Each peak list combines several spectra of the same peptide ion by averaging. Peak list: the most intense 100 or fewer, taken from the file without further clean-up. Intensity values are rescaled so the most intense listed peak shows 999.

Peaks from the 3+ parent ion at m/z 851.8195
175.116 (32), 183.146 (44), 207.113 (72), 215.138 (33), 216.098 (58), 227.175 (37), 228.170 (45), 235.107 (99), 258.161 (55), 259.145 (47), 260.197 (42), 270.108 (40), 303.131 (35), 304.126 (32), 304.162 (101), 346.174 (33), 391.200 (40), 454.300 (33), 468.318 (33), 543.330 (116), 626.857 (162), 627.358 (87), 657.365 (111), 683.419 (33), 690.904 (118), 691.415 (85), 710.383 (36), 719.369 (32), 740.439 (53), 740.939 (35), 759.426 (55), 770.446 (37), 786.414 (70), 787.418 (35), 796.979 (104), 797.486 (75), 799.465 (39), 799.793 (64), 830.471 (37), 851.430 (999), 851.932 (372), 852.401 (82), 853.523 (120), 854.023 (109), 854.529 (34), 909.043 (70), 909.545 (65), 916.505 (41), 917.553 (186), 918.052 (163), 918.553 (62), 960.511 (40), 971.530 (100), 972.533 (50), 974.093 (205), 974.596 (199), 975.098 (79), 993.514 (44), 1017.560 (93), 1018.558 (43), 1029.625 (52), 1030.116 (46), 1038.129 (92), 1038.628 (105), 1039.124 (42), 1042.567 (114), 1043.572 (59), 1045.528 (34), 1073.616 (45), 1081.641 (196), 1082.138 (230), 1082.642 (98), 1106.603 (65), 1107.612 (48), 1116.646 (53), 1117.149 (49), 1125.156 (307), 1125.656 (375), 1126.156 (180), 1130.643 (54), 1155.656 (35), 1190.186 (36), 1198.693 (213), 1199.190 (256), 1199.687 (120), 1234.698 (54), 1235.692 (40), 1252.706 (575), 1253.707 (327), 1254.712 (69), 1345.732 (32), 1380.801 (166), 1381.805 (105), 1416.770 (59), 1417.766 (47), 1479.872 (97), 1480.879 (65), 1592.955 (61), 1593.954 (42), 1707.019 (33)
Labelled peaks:
y2 260.197
y4 543.330
y6 786.414
y8 971.530
y9 1042.567
y10 1155.656
y11 1252.706
y11++ 626.857
y12 1380.801
y12++ 690.904
y13 1479.872
y13++ 740.439
y14 1592.955
y14++ 796.979
y15++ 853.523
y16++ 917.553
y17++ 974.093
y21+++ 799.793
b4 391.200
y11-H2O 1234.698
y16-NH3++ 909.043
y19-NH3++ 1073.616
y20-H2O++ 1116.646
y21-H2O++ 1190.186
internal FS-CO 207.113
internal LL 227.175
internal VK 228.170
internal FS 235.107
internal QLLV 454.300
internal LQLL 468.318
y11++ isotope 627.358
y12++ isotope 691.415
y13++ isotope 740.939
y6 isotope 787.418
y14++ isotope 797.486
y15++ isotope 854.023
y15++ 2nd isotope 854.529
y16-NH3++ isotope 909.545
y16++ isotope 918.052
y16++ 2nd isotope 918.553
y8 isotope 972.533
y17++ isotope 974.596
y17++ 2nd isotope 975.098
y9 isotope 1043.572
y20-H2O++ isotope 1117.149
y11-H2O isotope 1235.692
y11 isotope 1253.707
y11 2nd isotope 1254.712
y12 isotope 1381.805
y13 isotope 1480.879
y14 isotope 1593.954
Shortlist:
1. GVFSSQ(+0.98)LQLLVKPIAGKENPWIK	moderate, 80%
2. GVFSSQLQ(+0.98)LLVKPIAGKENPWIK	very weak, 20%
From protein: Protein YdgA (ydgA, P77804) | Protein positions: 63-85

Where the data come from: This one is from Escherichia coli. Fragmentation | HCD.